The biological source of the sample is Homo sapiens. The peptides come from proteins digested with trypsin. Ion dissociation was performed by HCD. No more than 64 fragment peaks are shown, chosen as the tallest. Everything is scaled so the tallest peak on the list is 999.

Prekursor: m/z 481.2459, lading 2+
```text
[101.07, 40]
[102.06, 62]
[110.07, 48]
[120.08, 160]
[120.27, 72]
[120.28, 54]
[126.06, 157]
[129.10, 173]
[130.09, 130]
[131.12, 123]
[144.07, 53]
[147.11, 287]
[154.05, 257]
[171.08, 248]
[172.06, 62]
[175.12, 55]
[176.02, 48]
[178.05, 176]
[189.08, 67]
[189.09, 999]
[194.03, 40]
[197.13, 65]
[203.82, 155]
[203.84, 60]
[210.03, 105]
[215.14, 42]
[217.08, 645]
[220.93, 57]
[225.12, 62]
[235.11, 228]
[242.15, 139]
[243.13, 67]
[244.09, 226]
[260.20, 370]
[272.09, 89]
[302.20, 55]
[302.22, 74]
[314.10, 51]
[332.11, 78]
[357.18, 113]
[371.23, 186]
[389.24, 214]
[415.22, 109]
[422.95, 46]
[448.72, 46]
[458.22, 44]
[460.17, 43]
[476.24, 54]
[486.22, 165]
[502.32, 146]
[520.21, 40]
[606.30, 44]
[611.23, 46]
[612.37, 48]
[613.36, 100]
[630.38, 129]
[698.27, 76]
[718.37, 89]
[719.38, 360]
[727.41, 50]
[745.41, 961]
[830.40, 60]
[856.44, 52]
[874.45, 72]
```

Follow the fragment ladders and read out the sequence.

The precursor sits at m/z 481.2459 with charge 2+, so the neutral mass is 960.477 Da.

y ladder from the C-terminus, baseline water + proton = 19.018:
y1 147.11: +128.09 = K
y2 260.20: +113.09 = L/I
y3 389.24: +129.04 = E
y4 502.32: +113.08 = L/I
y5 630.38: +128.06 = Q
y6 745.41: +115.03 = D
y7 874.45: +129.04 = E
End of the y ladder to MH+: 87.03 = S

The b-ion series, read from the N-terminus, with a start of 1.007 (one proton):
b2 217.08: +216.07 = a gap consistent with D + T, or E + S
b3 332.11: +115.03 = D
b4 460.17: +128.06 = Q

SEDQIELK is the matched peptide, and its calculated mass is 960.476 Da. The steps do not tell L from I, so the letters chosen there are not shown by the ladders.

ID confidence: 0.99
Assigned peaks: 101.07 -> Q immonium, 102.06 -> E immonium, 129.10 -> y1-H2O, 130.09 -> y1-NH3, 147.11 -> y1, 189.09 -> a2, 215.14 -> int. IE-CO, 217.08 -> b2, 225.12 -> int. IE-H2O, 242.15 -> int. QI, 243.13 -> int. IE, 244.09 -> int. DQ, 260.20 -> y2, 314.10 -> b3-H2O, 332.11 -> b3, 357.18 -> int. DQI, 371.23 -> y3-H2O, 389.24 -> y3, 460.17 -> b4, 486.22 -> int. EDQI, 502.32 -> y4, 612.37 -> y5-H2O, 613.36 -> y5-NH3, 630.38 -> y5, 745.41 -> y6, 856.44 -> y7-H2O, 874.45 -> y7